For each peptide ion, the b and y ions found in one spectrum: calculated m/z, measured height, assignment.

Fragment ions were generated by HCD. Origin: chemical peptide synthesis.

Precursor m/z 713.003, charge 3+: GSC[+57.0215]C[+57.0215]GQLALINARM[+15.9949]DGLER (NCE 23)
Peak: 175.119, Intensity: 3 <y1>
Peak: 305.091, Intensity: 12 <b3>
Peak: 465.122, Intensity: 8 <b4>
Peak: 482.237, Intensity: 3 <y8(2+)>
Peak: 539.259, Intensity: 14 <y9(2+)>
Peak: 595.801, Intensity: 20 <y10(2+)>
Peak: 650.202, Intensity: 5 <b6>
Peak: 652.343, Intensity: 29 <y11(2+)>
Peak: 687.862, Intensity: 59 <y12(2+)>
Peak: 701.340, Intensity: 19 <b13(2+)>
Peak: 744.404, Intensity: 47 <y13(2+)>
Peak: 763.286, Intensity: 4 <b7>
Peak: 808.433, Intensity: 24 <y14(2+)>
Peak: 836.944, Intensity: 100 <y15(2+)>
Peak: 916.959, Intensity: 98 <y16(2+)>
Peak: 947.407, Intensity: 8 <b9>
Peak: 963.468, Intensity: 4 <y8>
Peak: 996.974, Intensity: 20 <y17(2+)>

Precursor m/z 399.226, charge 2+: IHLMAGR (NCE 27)
Peak: 175.119, Intensity: 3 <y1>
Peak: 232.140, Intensity: 1 <y2>
Peak: 251.150, Intensity: 52 <b2>
Peak: 303.178, Intensity: 5 <y3>
Peak: 342.684, Intensity: 89 <y6(2+)>
Peak: 364.234, Intensity: 10 <b3>
Peak: 434.218, Intensity: 37 <y4>
Peak: 495.275, Intensity: 1 <b4>
Peak: 547.302, Intensity: 100 <y5>
Peak: 566.312, Intensity: 1 <b5>
Peak: 684.361, Intensity: 6 <y6>

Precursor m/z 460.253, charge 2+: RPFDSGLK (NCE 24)
Peak: 147.113, Intensity: 53 <y1>
Peak: 254.161, Intensity: 1 <b2>
Peak: 260.197, Intensity: 8 <y2>
Peak: 302.148, Intensity: 1 <b5(2+)>
Peak: 317.218, Intensity: 3 <y3>
Peak: 330.659, Intensity: 2 <b6(2+)>
Peak: 382.203, Intensity: 2 <y7(2+)>
Peak: 401.230, Intensity: 1 <b3>
Peak: 404.250, Intensity: 92 <y4>
Peak: 516.257, Intensity: 100 <b4>
Peak: 519.277, Intensity: 2 <y5>
Peak: 603.289, Intensity: 4 <b5>
Peak: 660.310, Intensity: 48 <b6>
Peak: 666.346, Intensity: 2 <y6>
Peak: 763.398, Intensity: 15 <y7>
Peak: 773.394, Intensity: 87 <b7>

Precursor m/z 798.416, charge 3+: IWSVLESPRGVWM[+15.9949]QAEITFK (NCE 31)
Peak: 147.113, Intensity: 13 <y1>
Peak: 294.181, Intensity: 22 <y2>
Peak: 300.171, Intensity: 61 <b2>
Peak: 387.203, Intensity: 20 <b3>
Peak: 395.229, Intensity: 30 <y3>
Peak: 486.271, Intensity: 5 <b4>
Peak: 508.313, Intensity: 14 <y4>
Peak: 599.355, Intensity: 1 <b5>
Peak: 637.356, Intensity: 5 <y5>
Peak: 708.393, Intensity: 6 <y6>
Peak: 789.909, Intensity: 14 <y13(2+)>
Peak: 833.424, Intensity: 30 <y14(2+)>
Peak: 836.451, Intensity: 3 <y7>
Peak: 897.946, Intensity: 31 <y15(2+)>
Peak: 954.488, Intensity: 51 <y16(2+)>
Peak: 983.487, Intensity: 2 <y8>
Peak: 1004.022, Intensity: 23 <y17(2+)>
Peak: 1047.538, Intensity: 100 <y18(2+)>
Peak: 1140.578, Intensity: 12 <y19(2+)>
Peak: 1169.566, Intensity: 1 <y9>

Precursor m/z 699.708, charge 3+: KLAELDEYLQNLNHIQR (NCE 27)
Peak: 175.119, Intensity: 74 <y1>
Peak: 242.186, Intensity: 18 <b2>
Peak: 303.178, Intensity: 27 <y2>
Peak: 334.185, Intensity: 13 <y5(2+)>
Peak: 416.262, Intensity: 32 <y3>
Peak: 447.749, Intensity: 16 <y7(2+)>
Peak: 511.778, Intensity: 17 <y8(2+)>
Peak: 553.320, Intensity: 31 <y4>
Peak: 568.320, Intensity: 16 <y9(2+)>
Peak: 649.852, Intensity: 17 <y10(2+)>
Peak: 659.338, Intensity: 18 <b11(2+)>
Peak: 667.363, Intensity: 77 <y5>
Peak: 714.373, Intensity: 40 <y11(2+)>
Peak: 771.887, Intensity: 21 <y12(2+)>
Peak: 799.420, Intensity: 28 <b7>
Peak: 828.429, Intensity: 33 <y13(2+)>
Peak: 892.950, Intensity: 19 <y14(2+)>
Peak: 894.490, Intensity: 47 <y7>
Peak: 928.469, Intensity: 100 <y15(2+)>
Peak: 962.483, Intensity: 63 <b8>
Peak: 985.010, Intensity: 75 <y16(2+)>
Peak: 1022.549, Intensity: 24 <y8>
Peak: 1075.567, Intensity: 26 <b9>

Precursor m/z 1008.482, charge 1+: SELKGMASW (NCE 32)
Peak: 217.082, Intensity: 100 <b2>
Peak: 292.129, Intensity: 18 <y2>
Peak: 330.166, Intensity: 36 <b3>
Peak: 458.261, Intensity: 12 <b4>
Peak: 515.282, Intensity: 90 <b5>
Peak: 646.323, Intensity: 67 <b6>
Peak: 679.323, Intensity: 74 <y6>
Peak: 717.360, Intensity: 58 <b7>
Peak: 792.407, Intensity: 35 <y7>
Peak: 804.392, Intensity: 31 <b8>

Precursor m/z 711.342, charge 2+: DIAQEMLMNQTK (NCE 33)
Peak: 147.113, Intensity: 14 <y1>
Peak: 229.118, Intensity: 100 <b2>
Peak: 248.160, Intensity: 23 <y2>
Peak: 300.155, Intensity: 26 <b3>
Peak: 367.697, Intensity: 1 <y6(2+)>
Peak: 376.219, Intensity: 17 <y3>
Peak: 428.214, Intensity: 11 <b4>
Peak: 433.217, Intensity: 1 <y7(2+)>
Peak: 490.262, Intensity: 59 <y4>
Peak: 557.257, Intensity: 15 <b5>
Peak: 561.768, Intensity: 1 <y9(2+)>
Peak: 621.302, Intensity: 73 <y5>
Peak: 688.297, Intensity: 7 <b6>
Peak: 734.387, Intensity: 57 <y6>
Peak: 801.381, Intensity: 4 <b7>
Peak: 865.427, Intensity: 64 <y7>
Peak: 994.470, Intensity: 77 <y8>
Peak: 1122.528, Intensity: 18 <y9>
Peak: 1193.565, Intensity: 27 <y10>

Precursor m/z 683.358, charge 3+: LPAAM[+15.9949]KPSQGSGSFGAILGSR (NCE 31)
Peak: 175.119, Intensity: 9 <y1>
Peak: 211.144, Intensity: 25 <b2>
Peak: 262.151, Intensity: 3 <y2>
Peak: 273.174, Intensity: 1 <y5(2+)>
Peak: 282.181, Intensity: 12 <b3>
Peak: 319.172, Intensity: 32 <y3>
Peak: 353.218, Intensity: 6 <b4>
Peak: 410.737, Intensity: 3 <y8(2+)>
Peak: 432.257, Intensity: 45 <y4>
Peak: 470.750, Intensity: 1 <b9(2+)>
Peak: 482.764, Intensity: 1 <y10(2+)>
Peak: 499.260, Intensity: 1 <b10(2+)>
Peak: 500.254, Intensity: 6 <b5>
Peak: 542.776, Intensity: 2 <b11(2+)>
Peak: 545.341, Intensity: 31 <y5>
Peak: 554.791, Intensity: 1 <y12(2+)>
Peak: 571.287, Intensity: 2 <b12(2+)>
Peak: 614.803, Intensity: 5 <b13(2+)>
Peak: 616.378, Intensity: 24 <y6>
Peak: 618.820, Intensity: 2 <y13(2+)>
Peak: 628.349, Intensity: 5 <b6>
Peak: 673.399, Intensity: 100 <y7>
Peak: 688.337, Intensity: 2 <b14(2+)>
Peak: 710.863, Intensity: 18 <y15(2+)>
Peak: 716.848, Intensity: 3 <b15(2+)>
Peak: 752.367, Intensity: 6 <b16(2+)>
Peak: 774.910, Intensity: 16 <y16(2+)>
Peak: 808.909, Intensity: 3 <b17(2+)>
Peak: 812.433, Intensity: 2 <b8>
Peak: 820.468, Intensity: 39 <y8>
Peak: 848.428, Intensity: 10 <y17(2+)>
Peak: 865.451, Intensity: 1 <b18(2+)>
Peak: 883.946, Intensity: 23 <y18(2+)>
Peak: 907.500, Intensity: 22 <y9>
Peak: 919.465, Intensity: 44 <y19(2+)>
Peak: 940.492, Intensity: 3 <b9>
Peak: 964.521, Intensity: 30 <y10>
Peak: 967.991, Intensity: 21 <y20(2+)>
Peak: 997.514, Intensity: 2 <b10>
Peak: 1051.553, Intensity: 13 <y11>
Peak: 1084.546, Intensity: 1 <b11>
Peak: 1108.575, Intensity: 26 <y12>
Peak: 1141.567, Intensity: 1 <b12>
Peak: 1228.599, Intensity: 2 <b13>
Peak: 1236.633, Intensity: 3 <y13>
Peak: 1323.665, Intensity: 4 <y14>
Peak: 1420.718, Intensity: 34 <y15>
Peak: 1548.813, Intensity: 1 <y16>

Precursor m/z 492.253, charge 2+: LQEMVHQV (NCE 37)
Peak: 118.086, Intensity: 5 <y1>
Peak: 242.150, Intensity: 46 <b2>
Peak: 246.145, Intensity: 20 <y2>
Peak: 371.193, Intensity: 11 <b3>
Peak: 383.204, Intensity: 100 <y3>
Peak: 482.272, Intensity: 17 <y4>
Peak: 613.313, Intensity: 15 <y5>
Peak: 742.355, Intensity: 24 <y6>
Peak: 870.414, Intensity: 5 <y7>

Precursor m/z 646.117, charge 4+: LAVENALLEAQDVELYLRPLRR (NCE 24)
Peak: 175.119, Intensity: 4 <y1>
Peak: 185.128, Intensity: 44 <b2>
Peak: 284.197, Intensity: 7 <b3>
Peak: 413.239, Intensity: 7 <b4>
Peak: 527.282, Intensity: 8 <b5>
Peak: 543.646, Intensity: 6 <y13(3+)>
Peak: 543.848, Intensity: 3 <y8(2+)>
Peak: 586.660, Intensity: 6 <y14(3+)>
Peak: 598.320, Intensity: 9 <b6>
Peak: 608.370, Intensity: 11 <y9(2+)>
Peak: 624.355, Intensity: 21 <y15(3+)>
Peak: 657.904, Intensity: 12 <y10(2+)>
Peak: 662.049, Intensity: 11 <y16(3+)>
Peak: 685.729, Intensity: 9 <y17(3+)>
Peak: 711.404, Intensity: 16 <b7>
Peak: 715.417, Intensity: 26 <y11(2+)>
Peak: 723.743, Intensity: 27 <y18(3+)>
Peak: 766.757, Intensity: 39 <y19(3+)>
Peak: 779.447, Intensity: 28 <y12(2+)>
Peak: 799.780, Intensity: 100 <y20(3+)>
Peak: 814.965, Intensity: 30 <y13(2+)>
Peak: 823.459, Intensity: 30 <y21(3+)>
Peak: 879.487, Intensity: 35 <y14(2+)>
Peak: 936.029, Intensity: 25 <y15(2+)>
Peak: 992.571, Intensity: 8 <y16(2+)>